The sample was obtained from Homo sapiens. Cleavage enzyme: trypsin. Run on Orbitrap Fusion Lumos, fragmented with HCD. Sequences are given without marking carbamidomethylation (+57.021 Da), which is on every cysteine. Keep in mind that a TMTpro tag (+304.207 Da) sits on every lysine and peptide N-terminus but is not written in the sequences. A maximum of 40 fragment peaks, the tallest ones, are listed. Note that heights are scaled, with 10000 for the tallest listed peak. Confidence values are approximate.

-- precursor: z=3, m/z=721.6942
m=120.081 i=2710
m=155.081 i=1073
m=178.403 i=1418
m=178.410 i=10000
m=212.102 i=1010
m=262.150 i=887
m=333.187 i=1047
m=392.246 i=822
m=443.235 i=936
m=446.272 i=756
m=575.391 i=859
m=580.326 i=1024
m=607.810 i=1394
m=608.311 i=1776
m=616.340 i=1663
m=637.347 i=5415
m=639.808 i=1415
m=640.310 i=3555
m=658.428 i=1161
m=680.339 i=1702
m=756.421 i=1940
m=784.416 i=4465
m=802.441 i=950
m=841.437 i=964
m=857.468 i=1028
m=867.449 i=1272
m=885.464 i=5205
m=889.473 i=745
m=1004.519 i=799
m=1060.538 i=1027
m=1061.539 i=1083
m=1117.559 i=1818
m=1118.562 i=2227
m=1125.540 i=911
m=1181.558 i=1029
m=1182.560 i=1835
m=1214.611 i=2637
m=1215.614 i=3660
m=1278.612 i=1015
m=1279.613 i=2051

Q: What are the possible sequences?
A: STSGFTPGGGGSSVSM(ox)IASR [0.99]

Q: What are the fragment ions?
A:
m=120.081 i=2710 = imm. F
m=155.081 i=1073 = n/a
m=178.403 i=1418 = n/a
m=178.410 i=10000 = n/a
m=212.102 i=1010 = internal-PGG
m=262.150 i=887 = y2
m=333.187 i=1047 = y3
m=392.246 i=822 = b1
m=443.235 i=936 = n/a
m=446.272 i=756 = y4
m=575.391 i=859 = n/a
m=580.326 i=1024 = b3
m=607.810 i=1394 = y14-CH4SO^2+
m=608.311 i=1776 = y14-CH4SO^2+ 13C
m=616.340 i=1663 = y6-CH4SO
m=637.347 i=5415 = b4
m=639.808 i=1415 = y14^2+
m=640.310 i=3555 = n/a
m=658.428 i=1161 = n/a
m=680.339 i=1702 = y6
m=756.421 i=1940 = a5
m=784.416 i=4465 = b5
m=802.441 i=950 = y8-CH4SO
m=841.437 i=964 = n/a
m=857.468 i=1028 = a6
m=867.449 i=1272 = b6-H2O
m=885.464 i=5205 = b6
m=889.473 i=745 = y9-CH4SO
m=1004.519 i=799 = n/a
m=1060.538 i=1027 = y12-CH4SO
m=1061.539 i=1083 = y12-CH4SO 13C
m=1117.559 i=1818 = y13-CH4SO
m=1118.562 i=2227 = y13-CH4SO 13C
m=1125.540 i=911 = n/a
m=1181.558 i=1029 = y13
m=1182.560 i=1835 = n/a
m=1214.611 i=2637 = y14-CH4SO
m=1215.614 i=3660 = y14-CH4SO 13C
m=1278.612 i=1015 = y14
m=1279.613 i=2051 = b12-H2O

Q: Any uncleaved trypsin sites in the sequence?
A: The peptide contains none.

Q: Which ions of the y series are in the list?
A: y2, y3, y4, y6, y13 and y14.